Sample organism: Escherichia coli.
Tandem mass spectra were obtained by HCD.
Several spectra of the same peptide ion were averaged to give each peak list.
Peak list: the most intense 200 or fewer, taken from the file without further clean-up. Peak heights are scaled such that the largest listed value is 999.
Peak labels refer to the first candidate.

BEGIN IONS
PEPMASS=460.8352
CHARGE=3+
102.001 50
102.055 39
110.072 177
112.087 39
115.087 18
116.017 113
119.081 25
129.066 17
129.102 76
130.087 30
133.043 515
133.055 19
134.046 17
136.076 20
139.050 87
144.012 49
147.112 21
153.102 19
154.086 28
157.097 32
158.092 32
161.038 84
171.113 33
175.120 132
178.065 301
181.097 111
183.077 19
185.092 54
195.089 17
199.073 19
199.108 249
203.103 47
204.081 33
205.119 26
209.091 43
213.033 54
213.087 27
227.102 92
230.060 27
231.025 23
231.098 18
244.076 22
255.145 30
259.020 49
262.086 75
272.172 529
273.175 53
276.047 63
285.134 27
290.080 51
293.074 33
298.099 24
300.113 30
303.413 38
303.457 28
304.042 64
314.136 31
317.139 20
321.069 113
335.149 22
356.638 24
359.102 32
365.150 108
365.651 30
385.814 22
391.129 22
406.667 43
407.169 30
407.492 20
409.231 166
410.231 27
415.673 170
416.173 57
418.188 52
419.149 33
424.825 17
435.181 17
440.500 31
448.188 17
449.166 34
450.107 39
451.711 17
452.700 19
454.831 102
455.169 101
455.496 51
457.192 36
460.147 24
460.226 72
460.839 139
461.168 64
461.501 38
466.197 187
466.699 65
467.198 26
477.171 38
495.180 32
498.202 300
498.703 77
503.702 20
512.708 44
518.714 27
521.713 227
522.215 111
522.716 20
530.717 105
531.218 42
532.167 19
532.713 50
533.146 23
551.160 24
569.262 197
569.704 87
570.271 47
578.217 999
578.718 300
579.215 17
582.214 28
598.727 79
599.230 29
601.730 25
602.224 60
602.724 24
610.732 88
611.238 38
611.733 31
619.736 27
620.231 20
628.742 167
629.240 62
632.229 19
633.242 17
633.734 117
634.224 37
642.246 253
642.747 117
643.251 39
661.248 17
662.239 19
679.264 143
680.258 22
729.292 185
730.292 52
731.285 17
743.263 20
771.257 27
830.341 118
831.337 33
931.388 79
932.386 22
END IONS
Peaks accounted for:
* 102.055 = immonium E
* 110.072 = immonium H
* 112.087 = immonium R-NH3
* 133.043 = a(1)
* 134.046 = a(1)+i
* 158.092 = y(1)-NH3
* 175.120 = y(1)
* 185.092 = internal TT-H2O
* 203.103 = internal TT
* 205.119 = y(3)^2
* 213.087 = internal ET-H2O
* 231.098 = internal ET
* 244.076 = internal TC(+57.02)-H2O
* 255.145 = y(2)-NH3
* 262.086 = internal TC(+57.02)
* 272.172 = y(2)
* 273.175 = y(2)+i
* 285.134 = y(4)^2
* 290.080 = internal C(+57.02)E
* 293.074 = a(2)
* 298.099 = internal C(+57.02)H
* 321.069 = b(2)
* 356.638 = y(5)-NH3^2
* 365.150 = y(5)^2
* 365.651 = y(5)^2+i
* 391.129 = internal C(+57.02)ET
* 406.667 = y(6)-H2O^2
* 407.169 = y(6)-H2O^2+i
* 407.492 = y(9)^3
* 409.231 = y(3)
* 410.231 = y(3)+i
* 415.673 = y(6)^2
* 416.173 = y(6)^2+i
* 450.107 = b(3)
* 454.831 = precursor-H2O^3
* 455.169 = precursor-H2O^3+i
* 455.496 = precursor-H2O^3+2i
* 457.192 = y(7)-H2O^2
* 460.839 = precursor^3
* 461.168 = precursor^3+i
* 461.501 = precursor^3+2i
* 466.197 = y(7)^2
* 466.699 = y(7)^2+i
* 467.198 = y(7)^2+2i
* 521.713 = y(8)-H2O^2
* 522.215 = y(8)-H2O^2+i
* 522.716 = y(8)-H2O^2+2i
* 530.717 = y(8)^2
* 531.218 = y(8)^2+i
* 533.146 = b(4)-H2O
* 551.160 = b(4)
* 569.262 = y(4)
* 570.271 = y(4)+i
* 601.730 = y(9)-H2O^2
* 602.224 = y(9)-NH3^2
* 602.724 = y(9)-NH3^2+i
* 610.732 = y(9)^2
* 611.238 = y(9)^2+i
* 611.733 = y(9)^2+2i
* 729.292 = y(5)
* 730.292 = y(5)+i
* 731.285 = y(5)+2i
* 830.341 = y(6)
* 831.337 = y(6)+i
* 931.388 = y(7)
* 932.386 = y(7)+i
Ranking:
#1 C(+57.02)C(+57.02)ETTC(+57.02)C(+57.02)HPR 0.99
Modified residues: carbamidomethylation on C1, carbamidomethylation on C2, carbamidomethylation on C6 and carbamidomethylation on C7
Bond coverage: 9 of 9
Stretches of unproven order: none